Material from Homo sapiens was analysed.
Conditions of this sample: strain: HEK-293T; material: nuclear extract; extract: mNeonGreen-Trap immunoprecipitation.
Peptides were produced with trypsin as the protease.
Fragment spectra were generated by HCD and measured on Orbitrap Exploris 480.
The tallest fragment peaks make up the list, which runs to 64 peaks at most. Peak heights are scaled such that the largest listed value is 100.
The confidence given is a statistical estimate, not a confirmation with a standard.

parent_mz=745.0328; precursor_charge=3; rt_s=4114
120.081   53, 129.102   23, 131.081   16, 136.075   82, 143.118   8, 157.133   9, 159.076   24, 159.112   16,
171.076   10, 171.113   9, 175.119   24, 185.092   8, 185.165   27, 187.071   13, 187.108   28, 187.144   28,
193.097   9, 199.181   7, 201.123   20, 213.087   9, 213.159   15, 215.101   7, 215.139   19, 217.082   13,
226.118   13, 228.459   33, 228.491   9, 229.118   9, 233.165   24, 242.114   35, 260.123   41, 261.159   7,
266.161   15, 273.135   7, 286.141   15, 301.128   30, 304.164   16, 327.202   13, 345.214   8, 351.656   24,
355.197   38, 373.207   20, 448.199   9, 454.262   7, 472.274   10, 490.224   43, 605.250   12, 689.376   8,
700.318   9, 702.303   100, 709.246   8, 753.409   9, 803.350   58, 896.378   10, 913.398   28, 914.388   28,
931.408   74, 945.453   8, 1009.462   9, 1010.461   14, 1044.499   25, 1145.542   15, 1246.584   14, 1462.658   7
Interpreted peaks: a2 131.081; internal VA-CO 143.118; b2 159.076; internal VA 171.113; y1 175.119; internal PD-CO 185.092; internal IV-CO 185.165; internal AD 187.071; internal TI-CO 187.144; internal LS 201.123; internal PD 213.087; internal IV 213.159; internal TI 215.139; internal SE 217.082; internal DL 229.118; b3-H2O 242.114; b3 260.123; internal VAD 286.141; y2 304.164; a4 345.214; y6++ 351.656; b4-H2O 355.197; b4 373.207; b5-H2O 454.262; b5 472.274; y4 490.224; y5 605.250; y6 702.303; b8-H2O 753.409; y7 803.350; y8-H2O 913.398; y8-NH3 914.388; y8 931.408; y9 1044.499; y10 1145.542; y11 1246.584; y13 1462.658
Peptide call: SATIVADLSETTIQTPDGEER
Confidence: very strong
Other candidates: none
PTMs: none; Molecular formula: C92H153N25O39; Error: +0.4 ppm; Bonds covered: 15 of 20; Source protein: Aladin (AAAS, Q9NRG9); Residues whose order the peaks leave open: S1-A2, A6-L8, S9-E10, G18-E19